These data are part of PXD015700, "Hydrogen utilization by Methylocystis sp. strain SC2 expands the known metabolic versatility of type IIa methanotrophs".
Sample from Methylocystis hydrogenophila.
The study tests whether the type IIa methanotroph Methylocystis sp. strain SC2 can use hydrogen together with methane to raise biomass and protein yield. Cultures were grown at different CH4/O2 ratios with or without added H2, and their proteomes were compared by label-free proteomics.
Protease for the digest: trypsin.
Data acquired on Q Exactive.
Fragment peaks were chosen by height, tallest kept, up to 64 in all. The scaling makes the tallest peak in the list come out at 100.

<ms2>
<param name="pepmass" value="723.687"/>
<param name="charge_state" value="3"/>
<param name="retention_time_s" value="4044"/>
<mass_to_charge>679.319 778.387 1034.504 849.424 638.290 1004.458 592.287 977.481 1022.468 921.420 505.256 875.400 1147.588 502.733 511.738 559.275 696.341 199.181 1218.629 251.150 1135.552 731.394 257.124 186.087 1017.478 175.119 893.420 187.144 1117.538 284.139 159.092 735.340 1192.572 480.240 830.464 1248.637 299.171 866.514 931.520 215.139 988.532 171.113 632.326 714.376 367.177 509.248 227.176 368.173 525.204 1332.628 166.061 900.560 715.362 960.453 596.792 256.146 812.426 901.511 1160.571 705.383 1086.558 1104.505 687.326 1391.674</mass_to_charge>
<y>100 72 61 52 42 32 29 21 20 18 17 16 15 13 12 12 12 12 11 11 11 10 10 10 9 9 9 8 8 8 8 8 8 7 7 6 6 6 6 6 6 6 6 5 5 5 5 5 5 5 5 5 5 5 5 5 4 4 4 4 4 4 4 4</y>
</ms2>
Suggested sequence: IHGSNEPWTIGQAVSSGC[Carbamidomethyl]IR - 0.99
Modified residues: carbamidomethylation on C18 | Chemical formula: C92H145N29O30S | Cleavages seen: 14 of 19 | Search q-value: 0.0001 | Observed mass: 2168.039 Da
Peak identities:
175.119: y_1 +R
505.256: y_4 +GC[Carbamidomethyl]I
592.287: y_5 +S
679.319: y_6 +S
778.387: y_7 +V
849.424: y_8 +A
977.481: y_9 +Q
1034.504: y_10 +G
1147.588: y_11 +I
1248.637: y_12 +T
251.150: b_2 +IH
509.248: b_5 +GSN
638.290: b_6 +E
735.340: b_7 +P
368.173: b_7 2+
921.420: b_8 +W
1022.468: b_9 +T
511.738: b_9 2+
1135.552: b_10 +I
1192.572: b_11 +G
596.792: b_11 2+
1391.674: b_13 +QA
696.341: b_13 2+
960.453: y_9-NH3
480.240: y_9-H2O 2+
1017.478: y_10-NH3
1004.458: b_9-H2O
502.733: b_9-H2O 2+
1117.538: b_10-H2O
559.275: b_10-H2O 2+
687.326: b_13-H2O 2+
893.420: a_8
171.113: int(IG)
186.087: int(GQ)
187.144: int(TI-CO)
215.139: int(TI)
256.146: int(PW-CO)
257.124: int(GQA)
284.139: int(PW)
299.171: int(IGQ)
159.092: W immonium